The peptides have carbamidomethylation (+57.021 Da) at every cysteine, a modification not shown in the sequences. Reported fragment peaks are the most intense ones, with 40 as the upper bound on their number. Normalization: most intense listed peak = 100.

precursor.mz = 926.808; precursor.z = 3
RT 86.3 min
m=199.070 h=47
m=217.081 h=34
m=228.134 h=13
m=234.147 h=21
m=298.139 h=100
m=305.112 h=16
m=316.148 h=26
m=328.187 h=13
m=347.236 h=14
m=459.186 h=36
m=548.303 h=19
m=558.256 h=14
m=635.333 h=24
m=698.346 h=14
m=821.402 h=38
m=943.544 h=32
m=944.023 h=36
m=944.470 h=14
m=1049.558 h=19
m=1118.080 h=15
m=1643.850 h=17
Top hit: DTVLDGEYPLQRPFNIVWSSNLSK
Probability: 90%
Close rivals: none
Chemical formula: C126H192N32O39
Backbone bonds with an ion: 8 of 23
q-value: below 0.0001
Taxon: Streptococcus pneumoniae
Precursor neutral mass: 2777.402 Da
Stretches of unproven order: D1-T2, L4-D5, G6-V17, S20-N21, S23-K24
Fragment annotation:
m=199.070 h=47 "b2-H2O"
m=217.081 h=34 "b2"
m=228.134 h=13 "NI internal"
m=234.147 h=21 "y2"
m=298.139 h=100 "b3-H2O"
m=305.112 h=16 "?"
m=316.148 h=26 "b3"
m=328.187 h=13 "VLD internal"
m=347.236 h=14 "y3"
m=459.186 h=36 "?"
m=548.303 h=19 "y5"
m=558.256 h=14 "?"
m=635.333 h=24 "y6"
m=698.346 h=14 "?"
m=821.402 h=38 "y7"
m=943.544 h=32 "?"
m=944.023 h=36 "?"
m=944.470 h=14 "?"
m=1049.558 h=19 "?"
m=1118.080 h=15 "y19 2+"
m=1643.850 h=17 "?"

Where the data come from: The sample is from Streptococcus pneumoniae TIGR4. The study checks for ribosomal protein bL27 and its N-terminal processing in purified 70S ribosomes of Streptococcus pneumoniae. Ribosomes from wild-type TIGR4 are compared with those from a TIGR4 mutant lacking the Prp protease, one run each. Sample conditions: strain: TIGR4; material: purified 70S ribosome; genotype: wild type; extract: in-gel trypsin digest, three gel slices. Digestion was done with trypsin. The data come from Q Exactive HF.